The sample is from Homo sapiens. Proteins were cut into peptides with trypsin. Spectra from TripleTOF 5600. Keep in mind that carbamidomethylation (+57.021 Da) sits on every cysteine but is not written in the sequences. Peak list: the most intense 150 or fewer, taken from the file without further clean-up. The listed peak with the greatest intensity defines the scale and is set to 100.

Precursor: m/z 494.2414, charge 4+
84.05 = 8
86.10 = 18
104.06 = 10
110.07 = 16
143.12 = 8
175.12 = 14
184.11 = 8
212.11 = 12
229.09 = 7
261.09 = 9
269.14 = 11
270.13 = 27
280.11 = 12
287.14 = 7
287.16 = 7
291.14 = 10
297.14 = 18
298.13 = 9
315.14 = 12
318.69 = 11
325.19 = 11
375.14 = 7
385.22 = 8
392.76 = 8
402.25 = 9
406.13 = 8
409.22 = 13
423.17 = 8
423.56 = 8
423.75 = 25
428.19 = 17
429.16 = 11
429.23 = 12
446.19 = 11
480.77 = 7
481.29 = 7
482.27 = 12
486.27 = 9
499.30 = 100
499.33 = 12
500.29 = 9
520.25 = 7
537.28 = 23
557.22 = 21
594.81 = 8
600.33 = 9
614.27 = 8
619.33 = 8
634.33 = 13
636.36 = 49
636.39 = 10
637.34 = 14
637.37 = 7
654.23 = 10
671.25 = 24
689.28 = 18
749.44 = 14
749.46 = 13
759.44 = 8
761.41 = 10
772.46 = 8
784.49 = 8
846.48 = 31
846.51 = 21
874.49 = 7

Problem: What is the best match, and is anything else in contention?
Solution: QWMENPNNNPIHPNLR
Probability: 99%

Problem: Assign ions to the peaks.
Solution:
86.10	immonium L/I
110.07	immonium H
175.12	y1
261.09	internal-ME
297.14	b2-H2O
315.14	b2
318.69	y5²⁺
385.22	y3-NH3
402.25	y3
423.75	y7²⁺
429.16	b3-NH3
429.23	y11³⁺
446.19	b3
480.77	y8²⁺
481.29	y4-H2O
482.27	y4-NH3
499.30	y4
557.22	b4-H2O
594.81	y10²⁺
619.33	y5-NH3
636.36	y5
637.37	y5 iso1
671.25	b5-H2O
689.28	b5
749.44	y6
846.48	y7

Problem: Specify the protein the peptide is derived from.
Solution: Aminopeptidase N (ANPEP, P15144), residues 778 to 793.

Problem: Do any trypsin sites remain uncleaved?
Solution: No, none.